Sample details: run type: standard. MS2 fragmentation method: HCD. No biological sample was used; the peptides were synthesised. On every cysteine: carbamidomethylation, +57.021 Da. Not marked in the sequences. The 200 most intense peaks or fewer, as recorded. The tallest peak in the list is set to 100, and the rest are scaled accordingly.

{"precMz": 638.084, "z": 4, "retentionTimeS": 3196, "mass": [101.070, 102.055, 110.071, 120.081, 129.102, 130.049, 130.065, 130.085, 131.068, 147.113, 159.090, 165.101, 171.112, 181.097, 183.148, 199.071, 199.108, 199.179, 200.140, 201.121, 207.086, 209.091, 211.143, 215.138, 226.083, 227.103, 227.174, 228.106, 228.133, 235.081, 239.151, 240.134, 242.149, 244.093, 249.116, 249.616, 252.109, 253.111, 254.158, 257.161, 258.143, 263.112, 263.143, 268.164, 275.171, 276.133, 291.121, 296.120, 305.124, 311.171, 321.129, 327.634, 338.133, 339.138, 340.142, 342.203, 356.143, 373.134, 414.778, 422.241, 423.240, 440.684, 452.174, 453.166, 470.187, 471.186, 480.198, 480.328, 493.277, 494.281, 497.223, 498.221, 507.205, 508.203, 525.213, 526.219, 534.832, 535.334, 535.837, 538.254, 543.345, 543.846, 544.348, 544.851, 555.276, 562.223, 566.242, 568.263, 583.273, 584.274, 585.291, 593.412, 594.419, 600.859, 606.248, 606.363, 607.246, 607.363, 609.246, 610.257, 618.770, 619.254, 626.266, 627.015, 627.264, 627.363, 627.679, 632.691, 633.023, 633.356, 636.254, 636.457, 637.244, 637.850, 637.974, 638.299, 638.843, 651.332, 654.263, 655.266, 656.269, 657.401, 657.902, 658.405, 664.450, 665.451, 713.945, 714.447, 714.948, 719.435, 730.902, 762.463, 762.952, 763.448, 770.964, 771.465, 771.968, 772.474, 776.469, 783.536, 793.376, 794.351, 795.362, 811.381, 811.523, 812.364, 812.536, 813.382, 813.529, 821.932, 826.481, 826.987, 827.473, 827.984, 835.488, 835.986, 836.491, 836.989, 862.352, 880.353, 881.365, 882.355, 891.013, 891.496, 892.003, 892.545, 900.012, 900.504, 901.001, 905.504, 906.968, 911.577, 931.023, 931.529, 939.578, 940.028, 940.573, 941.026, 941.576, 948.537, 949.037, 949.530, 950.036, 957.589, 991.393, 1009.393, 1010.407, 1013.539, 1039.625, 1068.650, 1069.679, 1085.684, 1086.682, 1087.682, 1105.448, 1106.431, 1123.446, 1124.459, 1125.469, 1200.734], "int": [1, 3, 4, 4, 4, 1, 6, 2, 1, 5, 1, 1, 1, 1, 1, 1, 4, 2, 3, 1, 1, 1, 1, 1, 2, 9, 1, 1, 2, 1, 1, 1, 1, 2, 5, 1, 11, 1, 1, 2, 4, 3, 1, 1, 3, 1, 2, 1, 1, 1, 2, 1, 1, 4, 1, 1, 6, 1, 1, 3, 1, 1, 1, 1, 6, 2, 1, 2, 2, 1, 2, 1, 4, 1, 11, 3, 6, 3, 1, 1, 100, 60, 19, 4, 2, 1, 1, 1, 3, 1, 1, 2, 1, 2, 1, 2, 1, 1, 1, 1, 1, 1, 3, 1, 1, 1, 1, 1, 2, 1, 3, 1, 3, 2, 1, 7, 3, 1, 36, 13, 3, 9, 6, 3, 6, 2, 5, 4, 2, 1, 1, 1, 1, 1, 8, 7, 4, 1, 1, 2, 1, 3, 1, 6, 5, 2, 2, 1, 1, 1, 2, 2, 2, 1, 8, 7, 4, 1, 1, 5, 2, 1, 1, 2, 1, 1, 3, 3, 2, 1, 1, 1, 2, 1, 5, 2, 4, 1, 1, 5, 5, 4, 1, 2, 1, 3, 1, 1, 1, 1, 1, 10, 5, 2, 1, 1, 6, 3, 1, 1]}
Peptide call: HNSWEPEENILDPRLLLAFQK, high
Measured neutral mass: 2548.307 Da | Order not shown by the fragments: H1-N2, P13-L16
Matched peaks: 543.345 y9(2+), 543.846 y9(2+) 13C, 654.263 b5, 544.348 y9(2+) 13C2, 655.266 b5 13C, 252.109 b2, 1085.684 y9, 227.103 int(EP), 657.401 y11(2+), 835.488 y14(2+), 770.964 y13(2+), 835.986 y14(2+) 13C, 771.465 y13(2+) 13C, 657.902 y11(2+) 13C, 470.187 int(PEEN), 664.450 int(PRLLLA), 356.143 int(EPE), 534.832 y9-NH3(2+), 1123.446 b9, 1086.682 y9 13C, 949.037 y16(2+) 13C, 713.945 y12(2+), 880.353 b7, 147.113 y1, 948.537 y16(2+), 110.071 H immonium, 339.138 b3, 258.143 y2-NH3, 120.081 F immonium, 544.851 y9(2+) 13C3, 199.108 int(EP-CO), 771.968 y13(2+) 13C2, 507.205 b4-H2O, 129.102 y1-H2O, 714.447 y12(2+) 13C, 836.491 y14(2+) 13C2, 949.530 y16(2+) 13C2, 1124.459 b9 13C, 422.241 y3, 658.405 y11(2+) 13C2, 1009.393 b8, 636.254 b5-H2O, 535.334 y9-NH3(2+) 13C, 275.171 y2, 583.273 int(PEENI), 263.112 b4(2+), 626.266 a5, 102.055 E immonium, 656.269 b5 13C2, 200.140 int(NI-CO), 900.012 y15(2+), 493.277 y4, 826.987 y14-H2O(2+) 13C, 257.161 y2-H2O, 321.129 b3-H2O, 714.948 y12(2+) 13C2, 226.083 int(EN-H2O), 593.412 int(PRLLL), 244.093 int(EN), 199.179 int(IL-CO), 1087.682 y9 13C2, 228.133 int(NI), 633.023 y16(3+) 13C, 665.451 int(PRLLLA) 13C, 130.085 y1-NH3, 940.028 y16-NH3(2+), 891.496 y15-NH3(2+), 826.481 y14-H2O(2+), 606.363 y5, 480.328 int(PRLL), 471.186 int(PEEN) 13C, 600.859 y10(2+), 950.036 y16(2+) 13C3, 772.474 y13(2+) 13C3, 618.770 b10(2+), 253.111 b2 13C, 632.691 y16(3+), 892.003 y15-NH3(2+) 13C, 276.133 int(FQ), 159.090 W immonium, 535.837 y9-NH3(2+) 13C2, 836.989 y14(2+) 13C3, 633.356 y16(3+) 13C2, 227.174 int(IL), 584.274 int(PEENI) 13C, 610.257 b10-NH3(2+), 862.352 b7-H2O, 338.133 int(EPE-H2O), 228.106 int(EP) 13C, 1125.469 b9 13C2, 494.281 y4 13C, 101.070 Q immonium, 327.634 b5(2+), 209.091 int(EP-H2O), 340.142 b3 13C, 594.419 int(PRLLL) 13C, 991.393 b8-H2O, 627.264 a5 13C, 607.363 y5 13C, 342.203 int(ILD), 423.240 y3 13C, 1068.650 y9-NH3, 373.134 int(EEN), 235.081 b2-NH3, 440.684 b7(2+), 562.223 b9(2+)